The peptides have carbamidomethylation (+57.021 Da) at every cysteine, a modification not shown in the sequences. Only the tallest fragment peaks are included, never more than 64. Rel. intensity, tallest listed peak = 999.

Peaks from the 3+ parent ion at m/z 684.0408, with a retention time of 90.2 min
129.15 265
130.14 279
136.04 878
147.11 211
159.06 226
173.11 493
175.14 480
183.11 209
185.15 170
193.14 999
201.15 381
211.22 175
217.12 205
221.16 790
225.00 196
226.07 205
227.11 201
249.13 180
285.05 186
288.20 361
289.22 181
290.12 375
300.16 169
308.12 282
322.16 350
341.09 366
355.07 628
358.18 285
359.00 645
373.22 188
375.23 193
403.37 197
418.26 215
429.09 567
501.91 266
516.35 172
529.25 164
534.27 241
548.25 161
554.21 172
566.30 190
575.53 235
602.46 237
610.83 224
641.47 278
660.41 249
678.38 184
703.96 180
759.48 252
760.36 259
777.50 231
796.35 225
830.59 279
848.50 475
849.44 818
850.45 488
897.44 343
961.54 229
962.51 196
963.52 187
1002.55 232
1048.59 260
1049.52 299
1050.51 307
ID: QVIHALDPQFAAVLEGVSR (0.99)
PTMs: none
Monoisotopic mass: 2049.1007 Da
Error: -0.1 ppm
Bonds covered: 10 of 18
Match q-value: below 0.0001
Protein match: Peptidase (MSMEG_5523, A0R3M2)
Interpreted peaks: 175.14 -> y1+; 211.22 -> b2-NH3+; 341.09 -> b3+; 418.26 -> y4+; 501.91 -> b9++; 529.25 -> y5-H2O+; 575.53 -> b10++; 610.83 -> b11++; 660.41 -> y6+; 678.38 -> prec-H2O+++; 759.48 -> y7+; 760.36 -> b7-NH3+; 777.50 -> b7+; 830.59 -> y8+; 961.54 -> y18++; 1002.55 -> b9+; 1048.59 -> y10+

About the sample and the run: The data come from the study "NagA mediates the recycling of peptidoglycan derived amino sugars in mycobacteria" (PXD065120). Taxonomy: Mycolicibacterium smegmatis. Conditions of this sample: material: whole cells; medium: Middlebrook 7H9; time: mid-exponential phase (OD600 0.8); genotype: nagA deletion mutant. The protein sample was treated with trypsin for digestion. Instrument of acquisition: Orbitrap Fusion. The fragment scans are low resolution (about ±0.5 m/z).